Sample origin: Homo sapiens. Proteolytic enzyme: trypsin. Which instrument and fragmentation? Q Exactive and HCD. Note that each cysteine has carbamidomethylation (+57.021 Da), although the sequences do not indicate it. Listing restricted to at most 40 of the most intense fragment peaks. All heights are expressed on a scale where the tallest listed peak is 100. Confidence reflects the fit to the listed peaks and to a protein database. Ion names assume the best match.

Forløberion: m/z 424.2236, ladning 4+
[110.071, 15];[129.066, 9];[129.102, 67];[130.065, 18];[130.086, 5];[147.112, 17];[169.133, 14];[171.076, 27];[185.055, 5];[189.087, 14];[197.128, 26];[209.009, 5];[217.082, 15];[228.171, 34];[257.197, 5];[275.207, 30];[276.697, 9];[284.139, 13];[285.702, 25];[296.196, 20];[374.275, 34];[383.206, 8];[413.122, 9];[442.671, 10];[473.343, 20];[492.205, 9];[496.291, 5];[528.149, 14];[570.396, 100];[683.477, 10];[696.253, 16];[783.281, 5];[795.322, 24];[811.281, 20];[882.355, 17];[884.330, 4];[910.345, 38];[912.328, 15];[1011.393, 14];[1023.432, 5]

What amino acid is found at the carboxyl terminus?
Residue: lysine (K).

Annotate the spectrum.
147.112 is y1 +K, 275.207 is y2 +K, 374.275 is y3 +V, 473.343 is y4 +V, 570.396 is y5 +P, 285.702 is y5 2+, 683.477 is y6 +L, 217.082 is b2 +TD, 912.328 is b7, 1011.393 is b8 +V, 129.102 is y1-H2O, 130.086 is y1-NH3, 257.197 is y2-H2O, 189.087 is a2, 884.330 is a7, 169.133 is PV-CO internal, 197.128 is PV internal, 228.171 is VK internal, 284.139 is PW internal, 296.196 is PVV internal, 383.206 is PWV internal, 413.122 is DCH internal, 496.291 is PWVL internal, 528.149 is DDCH internal, 110.071 is H immonium

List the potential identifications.
TDDCHPWVLPVVKK
Certainty: near certain

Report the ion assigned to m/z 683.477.
m/z 683.477 is assigned as y6, that is, the last 6 residues (LPVVKK), charge 1+.

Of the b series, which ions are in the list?
b2, b7 and b8.

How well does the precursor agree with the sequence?
The error is -0.3 ppm relative to the theoretical m/z of 424.2237.